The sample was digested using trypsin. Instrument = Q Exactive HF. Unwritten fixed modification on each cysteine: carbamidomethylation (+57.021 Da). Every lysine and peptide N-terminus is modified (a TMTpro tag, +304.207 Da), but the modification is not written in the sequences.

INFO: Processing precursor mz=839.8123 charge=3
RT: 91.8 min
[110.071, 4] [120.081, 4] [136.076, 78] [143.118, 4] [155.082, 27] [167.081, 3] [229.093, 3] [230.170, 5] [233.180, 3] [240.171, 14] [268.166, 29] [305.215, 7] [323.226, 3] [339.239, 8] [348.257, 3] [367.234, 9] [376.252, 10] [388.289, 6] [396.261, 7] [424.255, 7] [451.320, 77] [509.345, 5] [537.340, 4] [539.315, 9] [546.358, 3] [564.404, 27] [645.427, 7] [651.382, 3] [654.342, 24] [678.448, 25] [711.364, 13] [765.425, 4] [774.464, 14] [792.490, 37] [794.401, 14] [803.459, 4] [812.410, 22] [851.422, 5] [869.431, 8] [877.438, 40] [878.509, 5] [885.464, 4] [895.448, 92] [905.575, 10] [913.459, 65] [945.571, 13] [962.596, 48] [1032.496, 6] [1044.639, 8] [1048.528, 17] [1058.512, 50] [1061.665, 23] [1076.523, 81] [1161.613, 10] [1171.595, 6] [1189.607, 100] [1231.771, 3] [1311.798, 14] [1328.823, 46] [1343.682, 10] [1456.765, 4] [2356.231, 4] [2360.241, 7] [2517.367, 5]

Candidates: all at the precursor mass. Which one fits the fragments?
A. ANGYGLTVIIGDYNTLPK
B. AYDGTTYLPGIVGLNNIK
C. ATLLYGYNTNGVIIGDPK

Final answer: B, AYDGTTYLPGIVGLNNIK. Matches (b and y ions) = 2 for A, 19 for B and 2 for C.

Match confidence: almost certain
Interpreted peaks: 136.076 (Y immonium) | 155.082 (PG internal) | 229.093 (NN internal) | 268.166 (LPG internal) | 305.215 (cleaved tag) | 348.257 (a1) | 367.234 (PGIV internal) | 376.252 (b1) | 424.255 (PGIVG internal) | 451.320 (y1) | 537.340 (PGIVGL internal) | 539.315 (b2) | 564.404 (y2) | 654.342 (b3) | 678.448 (y3) | 711.364 (b4) | 792.490 (y4) | 794.401 (b5-H2O) | 812.410 (b5) | 885.464 (a6) | 895.448 (b6-H2O) | 905.575 (y5) | 913.459 (b6) | 945.571 (y6-NH3) | 962.596 (y6) | 1044.639 (y7-NH3) | 1048.528 (a7) | 1058.512 (b7-H2O) | 1061.665 (y7) | 1076.523 (b7) | 1161.613 (a8) | 1171.595 (b8-H2O) | 1189.607 (b8) | 1231.771 (y9) | 1311.798 (y10-NH3) | 1328.823 (y10) | 1343.682 (b10) | 1456.765 (b11)